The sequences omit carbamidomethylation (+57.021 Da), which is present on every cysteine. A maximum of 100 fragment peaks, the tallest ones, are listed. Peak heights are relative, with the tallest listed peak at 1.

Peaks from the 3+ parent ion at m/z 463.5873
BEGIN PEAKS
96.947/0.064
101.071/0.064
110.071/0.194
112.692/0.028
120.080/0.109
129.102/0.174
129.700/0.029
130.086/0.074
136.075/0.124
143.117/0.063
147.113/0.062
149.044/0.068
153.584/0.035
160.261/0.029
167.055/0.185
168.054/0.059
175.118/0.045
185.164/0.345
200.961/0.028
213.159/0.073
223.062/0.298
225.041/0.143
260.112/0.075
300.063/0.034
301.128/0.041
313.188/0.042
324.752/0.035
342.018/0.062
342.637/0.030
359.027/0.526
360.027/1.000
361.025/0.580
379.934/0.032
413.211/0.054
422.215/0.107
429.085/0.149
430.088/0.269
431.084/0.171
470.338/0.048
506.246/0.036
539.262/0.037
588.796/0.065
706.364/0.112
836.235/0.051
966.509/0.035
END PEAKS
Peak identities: 110.071 is imm(H) | 129.102 is y1-H2O | 130.086 is y1-NH3 | 136.075 is imm(Y) | 147.113 is y1 | 185.164 is a2 | 213.159 is b2 | 413.211 is y8-H2O++ | 422.215 is y8++ | 506.246 is y5 | 539.262 is y10++ | 588.796 is y11++ | 706.364 is y7
ID: VLVAYHSLSGNTK
Confidence: 90%
PTMs: none; Formula: C62H101N17O19; Precursor mass error: -4.2 ppm; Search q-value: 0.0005; Protein: NAD(P)H:quinone oxidoreductase WrbA (wrbA, A0A0K2GHB0); Position in protein: 42-54; Protein's organism: Nitrospira moscoviensis; Observed mass: 1387.740 Da; Stretches of unproven order: V1-L2, A4-Y5, S7-L8, S9-T12

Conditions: Species: Nitrospira moscoviensis. Proteolysis: trypsin. The experiment used Q Exactive as its mass spectrometer.